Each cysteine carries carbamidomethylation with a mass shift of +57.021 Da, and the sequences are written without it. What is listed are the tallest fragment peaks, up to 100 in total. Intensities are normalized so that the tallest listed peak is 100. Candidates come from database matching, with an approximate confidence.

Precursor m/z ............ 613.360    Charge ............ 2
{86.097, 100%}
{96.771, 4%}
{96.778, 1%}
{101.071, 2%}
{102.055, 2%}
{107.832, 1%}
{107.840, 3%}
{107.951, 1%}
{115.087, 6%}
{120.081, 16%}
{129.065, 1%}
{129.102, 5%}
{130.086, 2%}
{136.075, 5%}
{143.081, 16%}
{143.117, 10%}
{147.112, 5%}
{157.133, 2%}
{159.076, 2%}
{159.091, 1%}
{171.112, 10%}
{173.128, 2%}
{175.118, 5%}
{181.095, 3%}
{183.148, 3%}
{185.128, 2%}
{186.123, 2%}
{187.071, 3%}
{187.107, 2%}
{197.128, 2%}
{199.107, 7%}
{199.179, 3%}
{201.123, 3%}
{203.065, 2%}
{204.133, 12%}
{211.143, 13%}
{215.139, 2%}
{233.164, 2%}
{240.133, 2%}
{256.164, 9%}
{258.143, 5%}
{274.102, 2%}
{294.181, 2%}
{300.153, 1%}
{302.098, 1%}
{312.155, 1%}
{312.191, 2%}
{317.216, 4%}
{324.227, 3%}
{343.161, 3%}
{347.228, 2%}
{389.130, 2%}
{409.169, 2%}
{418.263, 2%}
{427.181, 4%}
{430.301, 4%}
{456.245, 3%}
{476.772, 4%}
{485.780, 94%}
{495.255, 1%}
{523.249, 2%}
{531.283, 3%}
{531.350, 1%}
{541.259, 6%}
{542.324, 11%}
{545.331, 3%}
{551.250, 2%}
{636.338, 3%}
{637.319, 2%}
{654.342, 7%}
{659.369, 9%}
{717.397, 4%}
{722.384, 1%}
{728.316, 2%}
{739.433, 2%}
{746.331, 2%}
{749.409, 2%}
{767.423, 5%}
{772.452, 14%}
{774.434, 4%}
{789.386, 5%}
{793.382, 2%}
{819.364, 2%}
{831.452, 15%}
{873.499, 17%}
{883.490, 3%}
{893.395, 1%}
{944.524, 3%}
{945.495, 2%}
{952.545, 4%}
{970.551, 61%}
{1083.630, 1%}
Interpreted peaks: [(147.112, "y1"), (204.133, "y2"), (317.216, "y3"), (430.301, "y4"), (545.331, "y5"), (659.369, "y6"), (772.452, "y7"), (873.499, "y8"), (970.551, "y9"), (485.780, "y9++"), (1083.630, "y10"), (542.324, "y10++"), (143.081, "b2"), (256.164, "b3"), (129.102, "y1-H2O"), (130.086, "y1-NH3"), (186.123, "y2-H2O"), (187.107, "y2-NH3"), (952.545, "y9-H2O"), (476.772, "y9-H2O++"), (115.087, "a2"), (143.117, "internal-IG-CO"), (157.133, "internal-AL-CO"), (171.112, "internal-IG"), (181.095, "internal-PT-H2O"), (183.148, "internal-LP-CO"), (185.128, "internal-AL"), (197.128, "internal-TI-H2O"), (199.107, "internal-PT"), (211.143, "internal-LP"), (215.139, "internal-TI"), (294.181, "internal-LPT-H2O"), (312.191, "internal-LPT"), (343.161, "internal-IND"), (456.245, "internal-INDL"), (541.259, "internal-PTIND"), (654.342, "internal-PTINDL"), (86.097, "immonium L/I")]
Peptide call: AALPTINDLIGK
Certainty: firm, 99%
PTMs: none; Calculated monoisotopic mass: 1224.7078 Da; Share of listed intensity explained: 75%; Cleavages seen: 10 of 11; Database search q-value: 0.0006

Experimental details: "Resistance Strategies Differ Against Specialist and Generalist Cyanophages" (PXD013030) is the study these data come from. The sample: organism: Synechococcus; treatment: cyanophage infection. The enzyme used for digestion was trypsin. Measured on Q Exactive (HCD).